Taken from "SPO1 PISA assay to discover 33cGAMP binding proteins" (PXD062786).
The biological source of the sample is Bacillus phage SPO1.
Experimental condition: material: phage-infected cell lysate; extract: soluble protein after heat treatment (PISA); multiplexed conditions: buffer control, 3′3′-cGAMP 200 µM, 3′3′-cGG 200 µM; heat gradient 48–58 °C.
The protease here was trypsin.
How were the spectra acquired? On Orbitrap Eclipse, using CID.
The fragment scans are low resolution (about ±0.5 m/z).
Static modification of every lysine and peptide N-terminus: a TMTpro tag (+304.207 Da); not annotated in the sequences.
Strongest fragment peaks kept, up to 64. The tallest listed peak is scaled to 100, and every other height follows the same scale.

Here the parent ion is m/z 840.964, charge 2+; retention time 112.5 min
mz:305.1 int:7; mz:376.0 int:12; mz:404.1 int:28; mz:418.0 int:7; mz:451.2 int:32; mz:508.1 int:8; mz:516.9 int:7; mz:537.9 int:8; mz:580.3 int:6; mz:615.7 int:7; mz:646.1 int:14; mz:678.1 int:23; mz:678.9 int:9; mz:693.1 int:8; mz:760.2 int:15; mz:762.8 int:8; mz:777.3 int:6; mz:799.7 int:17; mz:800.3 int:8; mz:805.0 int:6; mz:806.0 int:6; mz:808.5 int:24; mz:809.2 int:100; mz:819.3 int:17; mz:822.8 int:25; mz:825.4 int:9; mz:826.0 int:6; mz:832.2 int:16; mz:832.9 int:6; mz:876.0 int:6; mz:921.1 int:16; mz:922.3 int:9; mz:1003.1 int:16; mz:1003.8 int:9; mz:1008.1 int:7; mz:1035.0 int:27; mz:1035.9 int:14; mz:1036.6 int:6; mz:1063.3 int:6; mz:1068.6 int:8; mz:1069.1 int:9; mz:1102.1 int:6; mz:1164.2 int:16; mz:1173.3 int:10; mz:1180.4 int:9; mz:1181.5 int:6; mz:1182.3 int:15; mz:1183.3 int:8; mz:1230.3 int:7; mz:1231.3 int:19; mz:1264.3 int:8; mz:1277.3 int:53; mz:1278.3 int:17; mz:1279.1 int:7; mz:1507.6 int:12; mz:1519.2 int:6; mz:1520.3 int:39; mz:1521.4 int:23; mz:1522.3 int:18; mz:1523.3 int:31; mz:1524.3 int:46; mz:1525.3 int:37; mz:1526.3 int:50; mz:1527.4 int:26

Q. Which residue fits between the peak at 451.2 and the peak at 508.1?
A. A difference of 56.9 is observed; it matches glycine (G), residue mass 57.0.

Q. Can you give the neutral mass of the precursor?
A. Computed: 1679.913 Da. Method: (m/z − 1.00728) × 2.

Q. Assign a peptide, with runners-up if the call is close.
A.
- VLENGGEAVGLYR, 99%

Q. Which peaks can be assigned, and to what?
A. 376.0 -> a1, 404.1 -> b1 or y7^2, 451.2 -> y3, 508.1 -> y4, 516.9 -> b2, 646.1 -> b3, 678.1 -> y6, 678.9 -> y6 13C, 760.2 -> b4, 800.3 -> b5-17, 921.1 -> y9, 922.3 -> y9 13C, 1003.1 -> b7, 1164.2 -> y11, 1173.3 -> b9, 1230.3 -> b10, 1277.3 -> y12, 1278.3 -> y12 13C

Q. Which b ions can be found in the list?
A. b2, b3, b4, b7, b9 and b10.

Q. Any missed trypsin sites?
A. No site was missed.

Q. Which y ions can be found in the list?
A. y3, y4, y6, y9, y11 and y12.

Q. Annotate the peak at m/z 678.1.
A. The ion at m/z 678.1 is y6, corresponding to the last 6 residues (AVGLYR), charge 1+.